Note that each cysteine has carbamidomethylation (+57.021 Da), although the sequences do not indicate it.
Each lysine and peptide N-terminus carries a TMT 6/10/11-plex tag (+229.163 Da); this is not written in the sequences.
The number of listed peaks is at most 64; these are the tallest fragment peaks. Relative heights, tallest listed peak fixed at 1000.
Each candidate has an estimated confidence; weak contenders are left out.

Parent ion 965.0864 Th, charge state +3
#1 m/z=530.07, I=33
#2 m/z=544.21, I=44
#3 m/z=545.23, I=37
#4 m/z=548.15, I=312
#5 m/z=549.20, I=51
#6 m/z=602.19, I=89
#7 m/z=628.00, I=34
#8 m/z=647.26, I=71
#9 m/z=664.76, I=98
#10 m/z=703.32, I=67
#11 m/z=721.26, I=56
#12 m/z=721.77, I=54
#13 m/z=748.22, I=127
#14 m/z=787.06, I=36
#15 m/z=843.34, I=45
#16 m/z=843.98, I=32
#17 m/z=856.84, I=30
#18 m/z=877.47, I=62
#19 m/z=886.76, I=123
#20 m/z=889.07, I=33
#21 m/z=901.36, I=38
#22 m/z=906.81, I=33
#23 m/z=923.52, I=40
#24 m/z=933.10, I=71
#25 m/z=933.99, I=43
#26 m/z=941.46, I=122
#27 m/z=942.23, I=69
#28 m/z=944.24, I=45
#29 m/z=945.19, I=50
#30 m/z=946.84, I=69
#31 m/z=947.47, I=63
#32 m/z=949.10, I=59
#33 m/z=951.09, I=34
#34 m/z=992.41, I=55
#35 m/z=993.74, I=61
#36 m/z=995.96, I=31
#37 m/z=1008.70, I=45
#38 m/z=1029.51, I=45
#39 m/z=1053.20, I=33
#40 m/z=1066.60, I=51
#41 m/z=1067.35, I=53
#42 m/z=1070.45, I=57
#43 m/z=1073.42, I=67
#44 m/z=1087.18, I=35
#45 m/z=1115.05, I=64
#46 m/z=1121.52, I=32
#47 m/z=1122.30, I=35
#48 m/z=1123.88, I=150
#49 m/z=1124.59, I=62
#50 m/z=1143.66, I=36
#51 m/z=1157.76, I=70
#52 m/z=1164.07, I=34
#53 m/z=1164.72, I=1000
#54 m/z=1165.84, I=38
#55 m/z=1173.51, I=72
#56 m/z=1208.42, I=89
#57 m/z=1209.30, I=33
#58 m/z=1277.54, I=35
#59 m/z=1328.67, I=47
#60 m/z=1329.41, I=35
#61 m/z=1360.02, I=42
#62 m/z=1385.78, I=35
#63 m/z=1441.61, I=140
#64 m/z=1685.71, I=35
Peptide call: NEEPEIEEEIDESEDETVDEER (prob. 0.99)
Theoretical neutral mass: 2892.2359 Da; Precursor error: +0.5 ppm; Matched intensity: 61%; Source protein: Cell division protein DamX (damX, Q8X826); Taxon: Escherichia coli; Residues whose order the peaks leave open: N1-E3, P4-I6, D11-E12, D19-E21
Fragment annotation: 548.15 y4 | 647.26 y5 | 748.22 y6 | 877.47 y7 | 992.41 y8 | 1121.52 y9 | 1208.42 y10 | 602.19 b3 | 941.46 b6 | 1070.45 b7 | 1328.67 b9 | 664.76 b9 2+ | 1441.61 b10 | 1685.71 b12 | 843.34 b12 2+ | 886.76 b13 2+ | 1073.42 b16 2+ | 1123.88 b17 2+ | 1173.51 b18 2+ | 1360.02 b21 2+ | 1164.72 b18-H2O 2+ | 549.20 y4 iso1 | 1209.30 y10 iso1

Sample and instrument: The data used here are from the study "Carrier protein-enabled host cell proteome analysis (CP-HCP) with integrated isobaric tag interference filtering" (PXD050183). Sample from Escherichia coli. Sample details: strain: DH5-alpha; material: cell lysate digest; medium: LB broth. Proteolysis was carried out with trypsin. Tandem mass spectra were obtained on Orbitrap Fusion by means of CID fragmentation. Expect fragment mass errors of up to 0.5 m/z.